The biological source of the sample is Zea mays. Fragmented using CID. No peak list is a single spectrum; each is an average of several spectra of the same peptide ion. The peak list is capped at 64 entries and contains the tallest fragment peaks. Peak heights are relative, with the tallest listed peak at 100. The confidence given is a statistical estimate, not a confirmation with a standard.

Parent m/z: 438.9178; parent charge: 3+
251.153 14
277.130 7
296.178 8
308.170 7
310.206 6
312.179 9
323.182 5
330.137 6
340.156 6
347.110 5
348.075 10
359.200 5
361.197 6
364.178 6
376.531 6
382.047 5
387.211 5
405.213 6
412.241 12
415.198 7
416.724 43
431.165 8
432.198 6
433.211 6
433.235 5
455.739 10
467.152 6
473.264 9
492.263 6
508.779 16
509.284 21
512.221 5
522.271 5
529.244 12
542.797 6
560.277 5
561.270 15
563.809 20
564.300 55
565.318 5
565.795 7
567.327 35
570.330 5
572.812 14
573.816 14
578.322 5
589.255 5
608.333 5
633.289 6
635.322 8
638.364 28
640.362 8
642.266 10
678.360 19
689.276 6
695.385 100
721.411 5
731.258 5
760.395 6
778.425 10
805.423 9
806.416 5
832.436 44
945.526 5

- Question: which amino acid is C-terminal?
  Arginine, R.

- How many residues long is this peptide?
  It has 13 residues.

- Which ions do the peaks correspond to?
  567.327 y5, 638.364 y6 +A, 695.385 y7 +G, 832.436 y8 +H, 416.724 y8++, 945.526 y9 +L, 473.264 y9++, 508.779 y10++ +A, 572.812 y11++ +Q, 805.423 b9, 678.360 y7-NH3, 564.300 y11-NH3++, 433.235 prec-NH3+++, 308.170 internal-LHG, 806.416 b9 M+1

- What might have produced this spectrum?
  GLQALHGAGVVHR
Confidence: firm, 99%

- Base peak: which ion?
  The signal at m/z 695.385 corresponds to y7, namely the last 7 residues (GAGVVHR), charge 1+.

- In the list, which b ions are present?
  b9.

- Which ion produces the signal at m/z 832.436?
  For m/z 832.436, the assignment is y8: the last 8 residues (HGAGVVHR), charge 1+.